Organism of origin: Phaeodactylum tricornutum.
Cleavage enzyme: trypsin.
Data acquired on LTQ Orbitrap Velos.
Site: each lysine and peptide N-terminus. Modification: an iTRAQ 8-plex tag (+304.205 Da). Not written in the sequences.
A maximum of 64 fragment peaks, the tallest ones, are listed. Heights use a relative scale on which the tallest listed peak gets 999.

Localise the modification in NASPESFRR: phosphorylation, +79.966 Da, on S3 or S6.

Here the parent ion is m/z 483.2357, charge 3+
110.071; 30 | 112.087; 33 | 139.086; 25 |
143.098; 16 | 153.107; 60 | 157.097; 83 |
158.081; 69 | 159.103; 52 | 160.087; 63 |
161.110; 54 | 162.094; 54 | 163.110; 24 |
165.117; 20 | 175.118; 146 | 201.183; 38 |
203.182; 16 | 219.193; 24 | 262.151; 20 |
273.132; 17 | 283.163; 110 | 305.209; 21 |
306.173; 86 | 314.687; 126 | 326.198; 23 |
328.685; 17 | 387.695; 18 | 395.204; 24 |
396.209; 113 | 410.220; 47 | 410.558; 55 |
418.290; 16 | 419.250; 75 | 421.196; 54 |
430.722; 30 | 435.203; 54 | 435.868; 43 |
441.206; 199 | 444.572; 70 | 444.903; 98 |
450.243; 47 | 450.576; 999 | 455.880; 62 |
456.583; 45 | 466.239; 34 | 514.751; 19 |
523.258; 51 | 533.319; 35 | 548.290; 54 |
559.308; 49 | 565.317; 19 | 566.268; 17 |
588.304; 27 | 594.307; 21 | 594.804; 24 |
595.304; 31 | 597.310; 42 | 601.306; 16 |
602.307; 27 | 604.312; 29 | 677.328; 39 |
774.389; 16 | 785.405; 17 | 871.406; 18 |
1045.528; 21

S3 is the modified position, so the peptide reads NAS[Phospho]PESFRR. The fragment evidence, y4²⁺ at 283.163, y6²⁺ at 396.209 and y4 at 565.317, agrees with S3 but not with S6.

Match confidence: secure, 99%
Fragment ions: y1 (175.118) | y4 (565.317) | y4²⁺ (283.163) | y6²⁺ (396.209) | b1 (419.250) | y4-NH3 (548.290) | y5-NH3 (677.328) | y6-NH3 (774.389) | y6-NH3²⁺ (387.695) | y7-H3PO4²⁺ (430.722) | y8-H3PO4²⁺ (466.239) | b3-H3PO4 (559.308) | b5-H3PO4 (785.405) | b8-H3PO4²⁺ (588.304) | precursor-H3PO4³⁺ (450.576) | R-NH3 immonium (112.087) | intact tag (305.209)